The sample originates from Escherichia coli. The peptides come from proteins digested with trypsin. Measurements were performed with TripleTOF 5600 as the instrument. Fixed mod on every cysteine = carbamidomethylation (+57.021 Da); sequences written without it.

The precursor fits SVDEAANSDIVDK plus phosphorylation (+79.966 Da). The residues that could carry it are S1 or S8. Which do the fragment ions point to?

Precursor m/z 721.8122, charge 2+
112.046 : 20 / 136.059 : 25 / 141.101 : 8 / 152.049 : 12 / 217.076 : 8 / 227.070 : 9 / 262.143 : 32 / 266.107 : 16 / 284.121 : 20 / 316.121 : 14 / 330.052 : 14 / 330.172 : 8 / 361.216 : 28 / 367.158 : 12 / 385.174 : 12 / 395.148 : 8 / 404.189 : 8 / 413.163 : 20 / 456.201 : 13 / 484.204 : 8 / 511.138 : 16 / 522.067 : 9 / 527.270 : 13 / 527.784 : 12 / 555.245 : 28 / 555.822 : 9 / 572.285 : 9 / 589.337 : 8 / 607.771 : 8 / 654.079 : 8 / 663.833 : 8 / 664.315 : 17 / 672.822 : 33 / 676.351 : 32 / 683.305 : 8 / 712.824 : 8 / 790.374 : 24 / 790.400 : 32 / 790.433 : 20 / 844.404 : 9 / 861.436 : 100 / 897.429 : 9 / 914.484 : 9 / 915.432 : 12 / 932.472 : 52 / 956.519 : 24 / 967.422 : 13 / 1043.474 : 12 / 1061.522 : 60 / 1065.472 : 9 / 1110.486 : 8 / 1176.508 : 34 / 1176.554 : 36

Site = S1; peptide = S(ph)VDEAANSDIVDK. A fit to y8 at 861.436, y9 at 932.472 and y10 at 1061.522 is obtained with S1 and not with S8.

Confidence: firm, 99%
Interpreted peaks:
861.436 → y8
1061.522 → y10
932.472 → y9
1176.554 → y11
672.822 → prec-H3PO4(2+)
262.143 → y2
676.351 → y6
790.400 → y7
555.245 → b6-H3PO4
361.216 → y3
284.121 → b3-H3PO4
413.163 → b4-H3PO4
511.138 → b4
915.432 → y9-NH3
572.285 → y5-NH3
844.404 → y8-NH3
330.172 → y6-NH3(2+)
484.204 → b5-H3PO4